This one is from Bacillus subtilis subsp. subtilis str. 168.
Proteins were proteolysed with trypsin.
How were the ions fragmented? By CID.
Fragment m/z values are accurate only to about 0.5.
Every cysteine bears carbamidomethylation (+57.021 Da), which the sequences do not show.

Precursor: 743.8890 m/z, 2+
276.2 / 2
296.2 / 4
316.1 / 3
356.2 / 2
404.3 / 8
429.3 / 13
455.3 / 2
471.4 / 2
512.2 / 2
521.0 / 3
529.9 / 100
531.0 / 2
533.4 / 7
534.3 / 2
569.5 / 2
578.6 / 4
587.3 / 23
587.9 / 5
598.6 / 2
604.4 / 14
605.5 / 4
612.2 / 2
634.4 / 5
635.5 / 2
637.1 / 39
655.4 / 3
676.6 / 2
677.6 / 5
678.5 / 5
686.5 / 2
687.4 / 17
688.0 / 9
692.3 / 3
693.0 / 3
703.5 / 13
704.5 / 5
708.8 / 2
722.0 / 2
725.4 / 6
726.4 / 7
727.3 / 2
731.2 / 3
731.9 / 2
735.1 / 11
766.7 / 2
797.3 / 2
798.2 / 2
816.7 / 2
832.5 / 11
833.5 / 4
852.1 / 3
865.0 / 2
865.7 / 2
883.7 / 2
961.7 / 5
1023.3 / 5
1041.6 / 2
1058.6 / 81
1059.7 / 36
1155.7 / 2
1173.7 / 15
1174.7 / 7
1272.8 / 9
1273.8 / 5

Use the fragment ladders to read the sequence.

The 2+ precursor at m/z 743.8890 corresponds to a neutral mass of 1485.763 Da.

y ions, from the C-terminus, starting at water plus a proton (19.018):
y2 276.2: +257.2 = possibly A + W, or C(+57.02) + P, or E + K/Q, or R + T (order not shown)
y3 404.3: +128.1 = K/Q
y4 533.4: +129.1 = E
y5 604.4: +71.0 = A
y6 703.5: +99.1 = V
y7 832.5: +129.0 = E
y8 961.7: +129.2 = E
y9 1058.6: +96.9 = P
y10 1173.7: +115.1 = D
y11 1272.8: +99.1 = V
From the last y ion up to MH+: 214.0 = possibly D + V, or L/I + T (order not shown)

b ladder (N-terminus first), start = proton (1.007):
b ion 429.3: +428.3 = a gap, not read here
b ion 655.4: +226.1 = possibly E + P, or L/I + L/I (order not shown)

The steps fix [214.0 Da]VDPEEVAE(K/Q)[257.2 Da], where a mass stands for residues that they leave open.

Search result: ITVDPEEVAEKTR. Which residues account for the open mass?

- IT: calculated 214.132, observed 214.0
- TR: calculated 257.149, observed 257.2
The whole peptide comes to 1485.767 Da, against 1485.763 measured.

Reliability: 99%
Ions assigned:
276.2: y2+
296.2: b3-H2O+
404.3: y3+
429.3: b4+
529.9: y9++
533.4: y4+
534.3: y4+ M+1
587.3: y5-NH3+ or y10++
604.4: y5+
605.5: y5+ M+1
637.1: y11++
655.4: b6+
687.4: y12++
703.5: y6+
704.5: y6+ M+1
735.1: parent-H2O++
832.5: y7+
833.5: y7+ M+1
961.7: y8+
1058.6: y9+
1059.7: y9+ M+1
1173.7: y10+
1174.7: y10+ M+1
1272.8: y11+
1273.8: y11+ M+1